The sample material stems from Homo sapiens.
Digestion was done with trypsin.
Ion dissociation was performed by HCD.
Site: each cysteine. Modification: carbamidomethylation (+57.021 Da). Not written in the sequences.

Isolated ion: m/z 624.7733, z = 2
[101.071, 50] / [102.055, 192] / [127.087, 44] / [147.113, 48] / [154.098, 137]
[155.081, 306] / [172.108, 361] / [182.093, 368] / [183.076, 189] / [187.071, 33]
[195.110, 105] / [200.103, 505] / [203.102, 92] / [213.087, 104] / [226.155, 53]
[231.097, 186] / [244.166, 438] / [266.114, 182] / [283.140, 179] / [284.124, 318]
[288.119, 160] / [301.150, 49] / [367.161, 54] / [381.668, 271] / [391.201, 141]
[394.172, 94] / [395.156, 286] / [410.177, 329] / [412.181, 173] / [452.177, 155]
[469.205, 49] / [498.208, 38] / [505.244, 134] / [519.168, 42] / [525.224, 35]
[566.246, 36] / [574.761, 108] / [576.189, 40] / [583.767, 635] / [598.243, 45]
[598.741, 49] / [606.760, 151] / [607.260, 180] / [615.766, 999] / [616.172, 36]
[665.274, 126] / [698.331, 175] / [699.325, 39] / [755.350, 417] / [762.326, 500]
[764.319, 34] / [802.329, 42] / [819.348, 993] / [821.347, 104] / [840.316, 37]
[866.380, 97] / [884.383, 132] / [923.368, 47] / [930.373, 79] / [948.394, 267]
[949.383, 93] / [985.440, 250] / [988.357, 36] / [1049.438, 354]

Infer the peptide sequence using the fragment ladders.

With m/z 624.7733 and charge 2+, the precursor has a neutral mass of 1247.532 Da.

Reading from the C-terminal end, the y series starts at water plus a proton (19.018):
y1 147.113: +128.095 = K
y2 244.166: +97.053 = P
y3 391.201: +147.035 = M(+15.99)
y4 505.244: +114.043 = N
y5 665.274: +160.030 = C(+57.02)
y6 762.326: +97.052 = P
y7 819.348: +57.022 = G
y8 948.394: +129.046 = E
y9 1049.438: +101.044 = T
Difference between MH+ and the last y ion: 199.10 = a gap that may be A + Q (this step gives no order)

With a proton (1.007) as the starting point, the b ladder from the N-terminus reads:
b2 200.103: +199.096 = a gap that may be A + Q (this step gives no order)
b3 301.150: +101.047 = T

Partial sequence: [gap 199.096]TEGPCNM[+15.9949]PK.

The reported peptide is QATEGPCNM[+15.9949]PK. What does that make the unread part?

199.096 = QA (calculated 199.096)
Its calculated mass is 1247.527 Da, and the precursor gives 1247.532.

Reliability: 0.99
Ions assigned: 147.11 (y1 +K); 244.17 (y2 +P); 391.20 (y3 +M[+15.9949]); 505.24 (y4 +N); 665.27 (y5 +C); 762.33 (y6 +P); 381.67 (y6^2); 819.35 (y7 +G); 410.18 (y7^2); 948.39 (y8 +E); 1049.44 (y9 +T); 525.22 (y9^2); 200.10 (b2 +QA); 301.15 (b3 +T); 226.16 (y2-H2O); 698.33 (y6-CH4SO); 755.35 (y7-CH4SO); 802.33 (y7-NH3); 930.37 (y8-H2O); 985.44 (y9-CH4SO); 182.09 (b2-H2O); 183.08 (b2-NH3); 283.14 (b3-H2O); 284.12 (b3-NH3); 412.18 (b4-H2O); 469.21 (b5-H2O); 988.36 (b9-NH3); 101.07 (a1); 172.11 (a2); 615.77 (precursor-H2O^2); 127.09 (int(GP-CO)); 155.08 (int(GP)); 187.07 (int(EG)); 203.10 (int(TE-CO)); 213.09 (int(TE-H2O)); 231.10 (int(TE)); 288.12 (int(TEG)); 519.17 (int(PCNM[+15.9949])); 102.06 (imm. E)